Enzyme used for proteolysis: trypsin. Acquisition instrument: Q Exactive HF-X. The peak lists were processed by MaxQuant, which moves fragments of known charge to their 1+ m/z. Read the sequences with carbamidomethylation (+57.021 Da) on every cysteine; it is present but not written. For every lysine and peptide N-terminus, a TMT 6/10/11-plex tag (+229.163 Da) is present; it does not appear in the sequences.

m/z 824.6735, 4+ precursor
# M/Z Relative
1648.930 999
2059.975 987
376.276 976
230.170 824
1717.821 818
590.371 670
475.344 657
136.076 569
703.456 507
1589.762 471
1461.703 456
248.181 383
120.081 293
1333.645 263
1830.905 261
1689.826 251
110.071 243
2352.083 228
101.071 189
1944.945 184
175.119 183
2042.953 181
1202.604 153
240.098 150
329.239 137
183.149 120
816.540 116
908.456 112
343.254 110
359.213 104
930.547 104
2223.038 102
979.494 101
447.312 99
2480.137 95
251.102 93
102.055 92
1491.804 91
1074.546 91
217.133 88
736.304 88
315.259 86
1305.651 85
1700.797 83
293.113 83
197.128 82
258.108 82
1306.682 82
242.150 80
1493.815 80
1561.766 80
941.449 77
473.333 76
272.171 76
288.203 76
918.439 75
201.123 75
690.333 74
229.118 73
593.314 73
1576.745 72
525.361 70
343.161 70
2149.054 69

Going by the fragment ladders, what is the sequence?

In neutral form, the 4+ precursor at m/z 824.6735 has a mass of 3294.665 Da.

y series from the C-terminal end, starting value H2O + H+ (19.018):
y1 376.276: +357.258 = K(+229.16)
y2 475.344: +99.068 = V
y3 590.371: +115.027 = D
y4 703.456: +113.085 = L/I
y5 816.540: +113.084 = L/I
Beyond the last y ion, up to the whole peptide (MH+): 2479.13 = a stretch of undetermined residues

Reading the b ions from the N-terminus, with a proton (1.007) as the start:
b1 359.213: +358.206 = E with the terminal +229.16
b(n) 690.333: +331.120 = a stretch of undetermined residues
b(n) 1074.546: +384.213 = a stretch of undetermined residues
b(n) 1202.604: +128.058 = Q
b(n) 1333.645: +131.041 = M
b(n) 1461.703: +128.058 = Q
b(n) 1589.762: +128.059 = Q
b(n) 1717.821: +128.059 = Q
b(n) 1830.905: +113.084 = L/I
b(n) 1944.945: +114.040 = N
b(n) 2059.975: +115.030 = D
b(n) 2223.038: +163.063 = Y
b(n) 2352.083: +129.045 = E
b(n) 2480.137: +128.054 = Q

Partial sequence: E{331.120}{384.213}QMQQQLNDYEQLLDVK. L is written for L/I.

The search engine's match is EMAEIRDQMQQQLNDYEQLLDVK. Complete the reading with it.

MAE weighs 331.120, for the gap of 331.120.
IRD weighs 384.212, for the gap of 384.213.
Its calculated mass is 3294.663 Da, and the precursor gives 3294.665.

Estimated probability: 99%
Interpreted peaks:
  376.276 y_1
  475.344 y_2
  590.371 y_3
  703.456 y_4
  816.540 y_5
  359.213 b_1
  690.333 b_4
  1074.546 b_7
  1202.604 b_8
  1333.645 b_9
  1461.703 b_10
  1589.762 b_11
  1717.821 b_12
  1830.905 b_13
  1944.945 b_14
  2059.975 b_15
  2223.038 b_16
  2352.083 b_17
  2480.137 b_18
  1700.797 b_12-NH3
  2042.953 b_15-NH3
  1305.651 a_9
  1561.766 a_11
  1689.826 a_12
  201.123 int(LD-CO)
  229.118 int(LD)
  240.098 int(EQ-H2O)
  242.150 int(QL)
  258.108 int(EQ)
  293.113 int(YE)
  343.161 int(LND)
  101.071 imm Q
  102.055 imm E
  136.076 imm Y
  230.170 cleaved tag